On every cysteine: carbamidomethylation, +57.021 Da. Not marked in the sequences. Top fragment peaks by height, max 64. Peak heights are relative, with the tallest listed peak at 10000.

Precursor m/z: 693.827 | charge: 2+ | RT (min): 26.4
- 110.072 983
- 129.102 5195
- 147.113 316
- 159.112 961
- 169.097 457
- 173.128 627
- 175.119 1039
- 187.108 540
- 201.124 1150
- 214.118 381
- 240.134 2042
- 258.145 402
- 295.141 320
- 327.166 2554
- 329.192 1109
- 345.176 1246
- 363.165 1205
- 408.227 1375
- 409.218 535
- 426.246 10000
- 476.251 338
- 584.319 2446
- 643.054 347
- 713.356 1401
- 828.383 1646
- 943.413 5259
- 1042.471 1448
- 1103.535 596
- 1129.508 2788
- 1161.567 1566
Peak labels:
175.119 y1 +R
329.192 y3 +PG
426.246 y4 +P
584.319 y6 +GT
713.356 y7 +E
828.383 y8 +D
943.413 y9 +D
1042.471 y10 +V
1129.508 y11 +S
258.145 b3 +GSI
345.176 b4 +S
409.218 y4-NH3
240.134 b3-H2O
327.166 b4-H2O
159.112 internal-SV-CO
169.097 internal-SV-H2O
173.128 internal-SI-CO
187.108 internal-SV
201.124 internal-SI
Proposed sequence: GSISVDDEGTPPGR (99%)
Mods: none
Organism: Paracoccus denitrificans
Order not shown by the fragments: G1-I3, G9-T10, P12-G13

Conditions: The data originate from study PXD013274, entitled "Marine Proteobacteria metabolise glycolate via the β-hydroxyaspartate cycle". The sample under study is from Paracoccus denitrificans PD1222. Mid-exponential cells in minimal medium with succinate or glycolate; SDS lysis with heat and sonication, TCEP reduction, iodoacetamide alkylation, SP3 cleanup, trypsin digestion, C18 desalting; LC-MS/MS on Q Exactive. Conditions of this sample: strain: PD1222; material: cells; time: mid-exponential phase; extract: SDS lysate, tryptic peptides (SP3). Protease used: trypsin. Run on Q Exactive.